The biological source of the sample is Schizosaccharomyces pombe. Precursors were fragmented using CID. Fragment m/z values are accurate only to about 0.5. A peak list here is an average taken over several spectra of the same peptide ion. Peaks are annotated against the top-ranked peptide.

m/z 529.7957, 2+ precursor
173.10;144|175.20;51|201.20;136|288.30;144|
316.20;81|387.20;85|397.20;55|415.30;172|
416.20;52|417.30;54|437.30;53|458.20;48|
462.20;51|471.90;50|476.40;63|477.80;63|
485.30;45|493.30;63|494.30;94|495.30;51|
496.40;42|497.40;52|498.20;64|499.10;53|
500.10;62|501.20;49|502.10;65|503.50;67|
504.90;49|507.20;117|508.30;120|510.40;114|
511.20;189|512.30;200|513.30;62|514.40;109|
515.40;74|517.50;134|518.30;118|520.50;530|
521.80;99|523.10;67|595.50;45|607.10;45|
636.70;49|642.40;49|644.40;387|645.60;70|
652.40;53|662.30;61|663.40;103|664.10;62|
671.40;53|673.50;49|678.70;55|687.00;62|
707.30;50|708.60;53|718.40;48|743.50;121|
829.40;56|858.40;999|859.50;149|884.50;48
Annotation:
* 175.20 = y1 +R
* 288.30 = y2 +I
* 417.30 = y3 +E
* 644.40 = y5 +IN
* 743.50 = y6 +V
* 858.40 = y7 +D
* 201.20 = b2 +TV
* 316.20 = b3 +D
* 415.30 = b4 +V
* 642.40 = b6 +IN
* 884.50 = b8 +EI
* 514.40 = y4-17
* 397.20 = b4-18
* 510.40 = b5-18
* 173.10 = a2
* 520.50 = parent-18(2+)
* 416.20 = b4 iso1
* 645.60 = y5 iso1
* 859.50 = y7 iso1
Ranked matches:
#1 TVDVINEIR 0.99
Modifications: none | Chemical formula: C45H79N13O16 | Share of listed intensity explained: 52% | Bonds covered: 6 of 8